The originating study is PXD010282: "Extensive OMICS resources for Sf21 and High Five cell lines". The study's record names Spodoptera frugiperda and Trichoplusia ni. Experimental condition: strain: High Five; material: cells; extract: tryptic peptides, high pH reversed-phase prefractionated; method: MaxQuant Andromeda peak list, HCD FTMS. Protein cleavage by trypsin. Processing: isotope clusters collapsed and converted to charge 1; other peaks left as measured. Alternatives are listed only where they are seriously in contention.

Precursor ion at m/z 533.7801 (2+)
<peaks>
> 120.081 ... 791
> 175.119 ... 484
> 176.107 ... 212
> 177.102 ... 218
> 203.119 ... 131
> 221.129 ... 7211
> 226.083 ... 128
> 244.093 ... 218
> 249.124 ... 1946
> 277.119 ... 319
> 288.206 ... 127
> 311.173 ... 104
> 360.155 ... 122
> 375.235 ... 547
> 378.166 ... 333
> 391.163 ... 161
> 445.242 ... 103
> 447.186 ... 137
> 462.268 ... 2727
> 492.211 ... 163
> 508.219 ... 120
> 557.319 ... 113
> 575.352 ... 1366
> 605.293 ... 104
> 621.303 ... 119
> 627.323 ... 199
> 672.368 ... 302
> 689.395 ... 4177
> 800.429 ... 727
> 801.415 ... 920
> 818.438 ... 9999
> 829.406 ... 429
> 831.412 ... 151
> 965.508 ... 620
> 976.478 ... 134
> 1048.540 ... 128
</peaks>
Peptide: TFENLSSLR (confidence 99%)
Calculated mass: 1065.5455 Da; Residues whose order the peaks leave open: none
Peaks accounted for: 120.08 -> immonium F | 175.12 -> y1 | 221.13 -> a2 | 226.08 -> int EN-H2O | 244.09 -> int EN | 249.12 -> b2 | 277.12 -> int FE | 288.21 -> y2 | 360.16 -> b3-H2O | 375.24 -> y3 | 378.17 -> b3 | 391.16 -> int FEN | 445.24 -> y4-NH3 | 462.27 -> y4 | 492.21 -> b4 | 575.35 -> y5 | 605.29 -> b5 | 672.37 -> y6-NH3 | 689.40 -> y6 | 800.43 -> y7-H2O | 801.42 -> y7-NH3 | 818.44 -> y7 | 965.51 -> y8